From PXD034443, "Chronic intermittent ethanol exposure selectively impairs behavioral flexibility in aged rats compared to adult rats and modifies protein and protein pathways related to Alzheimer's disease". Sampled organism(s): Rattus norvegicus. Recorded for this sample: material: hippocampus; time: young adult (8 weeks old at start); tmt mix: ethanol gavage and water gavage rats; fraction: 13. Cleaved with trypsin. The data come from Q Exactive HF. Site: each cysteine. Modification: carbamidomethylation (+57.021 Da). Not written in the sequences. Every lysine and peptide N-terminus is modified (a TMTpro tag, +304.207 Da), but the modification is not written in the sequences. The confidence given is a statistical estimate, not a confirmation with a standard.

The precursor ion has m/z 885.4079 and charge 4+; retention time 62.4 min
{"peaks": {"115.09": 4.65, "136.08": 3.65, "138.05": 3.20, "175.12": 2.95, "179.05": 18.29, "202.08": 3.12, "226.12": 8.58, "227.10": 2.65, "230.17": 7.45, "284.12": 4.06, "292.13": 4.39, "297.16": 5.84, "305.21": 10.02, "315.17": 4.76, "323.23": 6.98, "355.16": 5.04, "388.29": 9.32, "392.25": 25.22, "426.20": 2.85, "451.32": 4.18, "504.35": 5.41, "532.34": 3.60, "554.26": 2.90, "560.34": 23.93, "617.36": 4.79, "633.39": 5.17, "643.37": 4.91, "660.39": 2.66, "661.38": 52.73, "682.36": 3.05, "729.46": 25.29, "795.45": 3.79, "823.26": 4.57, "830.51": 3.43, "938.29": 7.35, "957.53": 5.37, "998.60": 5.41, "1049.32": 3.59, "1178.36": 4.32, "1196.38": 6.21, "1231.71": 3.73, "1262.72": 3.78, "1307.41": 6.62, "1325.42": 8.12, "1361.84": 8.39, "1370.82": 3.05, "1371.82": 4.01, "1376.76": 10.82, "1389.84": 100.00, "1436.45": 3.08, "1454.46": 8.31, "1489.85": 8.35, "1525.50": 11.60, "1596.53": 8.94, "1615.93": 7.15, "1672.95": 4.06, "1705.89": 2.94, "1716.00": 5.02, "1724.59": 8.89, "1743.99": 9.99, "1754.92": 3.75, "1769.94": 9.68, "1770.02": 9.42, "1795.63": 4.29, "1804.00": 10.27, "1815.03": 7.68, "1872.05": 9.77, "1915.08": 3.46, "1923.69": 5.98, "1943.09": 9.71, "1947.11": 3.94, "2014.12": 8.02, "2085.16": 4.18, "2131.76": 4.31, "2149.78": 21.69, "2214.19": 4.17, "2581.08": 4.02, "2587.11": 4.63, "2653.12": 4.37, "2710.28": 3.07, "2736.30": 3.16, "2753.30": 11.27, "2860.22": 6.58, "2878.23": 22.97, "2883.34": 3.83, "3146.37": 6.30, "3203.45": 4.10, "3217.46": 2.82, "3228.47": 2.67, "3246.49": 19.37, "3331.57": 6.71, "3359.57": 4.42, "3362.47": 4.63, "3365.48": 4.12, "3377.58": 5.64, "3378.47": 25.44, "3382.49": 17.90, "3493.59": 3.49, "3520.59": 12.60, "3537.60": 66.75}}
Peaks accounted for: 179.05 -> y_1 | 292.13 -> y_2 | 823.26 -> y_7 | 938.29 -> y_8 | 1196.38 -> y_10 | 1325.42 -> y_11 | 1454.46 -> y_12 | 1525.50 -> y_13 | 1596.53 -> y_14 | 1724.59 -> y_16 | 1795.63 -> y_17 | 1923.69 -> y_19 | 2149.78 -> y_21 | 2653.12 -> y_23 | 2878.23 -> y_25 | 392.25 -> b_1 | 560.34 -> b_3 | 661.38 -> b_4 | 957.53 -> b_7 | 1389.84 -> b_8 | 1615.93 -> b_10 | 1672.95 -> b_11 | 1743.99 -> b_12 | 1815.03 -> b_13 | 1872.05 -> b_14 | 1943.09 -> b_15 | 2014.12 -> b_16 | 2085.16 -> b_17 | 2214.19 -> b_18 | 2883.34 -> b_23 | 1049.32 -> y_9-H2O | 1178.36 -> y_10-H2O | 1307.41 -> y_11-H2O | 1436.45 -> y_12-H2O | 2131.76 -> y_21-H2O | 2860.22 -> y_25-H2O | 643.37 -> b_4-H2O | 1371.82 -> b_8-H2O | 532.34 -> a_3 | 633.39 -> a_4 | 1361.84 -> a_8 | 1716.00 -> a_12 | 202.08 -> int(SGG) | 226.12 -> int(PQ) | 227.10 -> int(PE) | 284.12 -> int(PEG) | 297.16 -> int(PQA) | 315.17 -> int(SGGL) | 355.16 -> int(PEGA) | 426.20 -> int(PEGAA) | 504.35 -> int(AK) | 729.46 -> int(PQAK) | 136.08 -> imm. Y | 305.21 -> tag ion
ID: SPATPQAKPEGAAGAAAEEEEDEYSGGLC with a calcium ion in place of two protons (+37.947 Da); the site is not settled, 90%
Taxon: Rattus norvegicus